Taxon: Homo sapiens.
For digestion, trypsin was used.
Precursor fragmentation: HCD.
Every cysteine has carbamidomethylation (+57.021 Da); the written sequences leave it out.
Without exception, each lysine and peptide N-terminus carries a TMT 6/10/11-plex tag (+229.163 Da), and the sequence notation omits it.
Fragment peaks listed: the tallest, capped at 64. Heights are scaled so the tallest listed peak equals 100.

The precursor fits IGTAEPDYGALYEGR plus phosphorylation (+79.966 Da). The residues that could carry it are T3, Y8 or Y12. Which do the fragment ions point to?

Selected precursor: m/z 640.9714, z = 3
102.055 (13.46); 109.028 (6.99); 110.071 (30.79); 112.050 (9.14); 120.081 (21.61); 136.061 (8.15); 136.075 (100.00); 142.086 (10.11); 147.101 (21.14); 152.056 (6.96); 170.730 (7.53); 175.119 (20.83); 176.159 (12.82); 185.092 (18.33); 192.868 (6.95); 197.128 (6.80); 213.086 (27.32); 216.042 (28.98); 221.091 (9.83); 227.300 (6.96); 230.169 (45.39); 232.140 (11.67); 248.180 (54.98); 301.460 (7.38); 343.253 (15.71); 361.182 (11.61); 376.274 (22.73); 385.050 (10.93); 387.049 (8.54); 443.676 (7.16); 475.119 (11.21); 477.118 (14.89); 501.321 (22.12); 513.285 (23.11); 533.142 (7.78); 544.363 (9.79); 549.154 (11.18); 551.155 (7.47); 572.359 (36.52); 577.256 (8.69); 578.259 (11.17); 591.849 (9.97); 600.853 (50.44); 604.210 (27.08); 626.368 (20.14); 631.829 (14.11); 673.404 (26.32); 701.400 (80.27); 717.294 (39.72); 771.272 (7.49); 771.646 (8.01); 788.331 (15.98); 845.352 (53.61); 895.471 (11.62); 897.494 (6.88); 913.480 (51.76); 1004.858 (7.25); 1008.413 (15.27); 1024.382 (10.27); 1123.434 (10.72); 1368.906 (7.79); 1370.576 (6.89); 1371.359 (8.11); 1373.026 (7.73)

A modification at Y12 accounts for y4 at 604.210, y5 at 717.294 and y7 at 845.352, whereas one at Y8 does not. Ion evidence (b5 at 701.400, y7 at 845.352 and b7 at 913.480) fits Y12, not T3. It is on Y12, making the peptide IGTAEPDYGALY(ph)EGR.

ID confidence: confident, 99%
Annotation:
102.055: immonium E
136.075: immonium Y
175.119: y1
185.092: internal-PD-CO
213.086: internal-PD
216.042: immonium Y(ph)
221.091: internal-YG
230.169: whole tag
232.140: y2
343.253: b1
361.182: y3
501.321: b3
544.363: a4
572.359: b4
604.210: y4
673.404: a5
701.400: b5
717.294: y5
788.331: y6
845.352: y7
895.471: b7-H2O
913.480: b7
1008.413: y8
1123.434: y9